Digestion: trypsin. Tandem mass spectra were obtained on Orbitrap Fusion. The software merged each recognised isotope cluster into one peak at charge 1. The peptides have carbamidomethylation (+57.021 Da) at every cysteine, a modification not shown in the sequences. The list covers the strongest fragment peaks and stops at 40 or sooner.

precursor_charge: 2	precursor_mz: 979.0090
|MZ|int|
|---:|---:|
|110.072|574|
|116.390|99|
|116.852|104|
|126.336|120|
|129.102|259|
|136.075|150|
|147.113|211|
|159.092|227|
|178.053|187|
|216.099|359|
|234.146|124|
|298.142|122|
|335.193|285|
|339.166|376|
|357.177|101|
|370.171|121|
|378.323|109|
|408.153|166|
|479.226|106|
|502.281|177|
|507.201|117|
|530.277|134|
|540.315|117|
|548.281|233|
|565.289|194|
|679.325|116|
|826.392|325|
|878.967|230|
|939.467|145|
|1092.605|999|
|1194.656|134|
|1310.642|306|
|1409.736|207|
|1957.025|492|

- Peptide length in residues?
  18 residues in total.

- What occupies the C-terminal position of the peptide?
  It is lysine (K).

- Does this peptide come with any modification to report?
  No.

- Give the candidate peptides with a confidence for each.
  EAPLHVSNVAIFNTETSK
ID confidence: confident

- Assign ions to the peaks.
  imm H at 110.072, internal NT at 216.099, y7 at 826.392, y12 at 1310.642, y3 at 335.193, y1-H2O at 129.102, b5 at 548.281, y16 2+ at 878.967, y1 at 147.113, y13 at 1409.736, y5 at 565.289, y8 at 939.467, b5-H2O at 530.277, y2 at 234.146, b3 at 298.142, y6 at 679.325

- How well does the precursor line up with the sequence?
  Calculated m/z: 979.0049; error: +4.2 ppm.

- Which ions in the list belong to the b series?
  b3 and b5.

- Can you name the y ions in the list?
  y1, y2, y3, y5, y6, y7, y8, y12, y13 and y16.

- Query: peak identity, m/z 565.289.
  The ion y5 accounts for m/z 565.289: the last 5 residues (TETSK), charge 1+.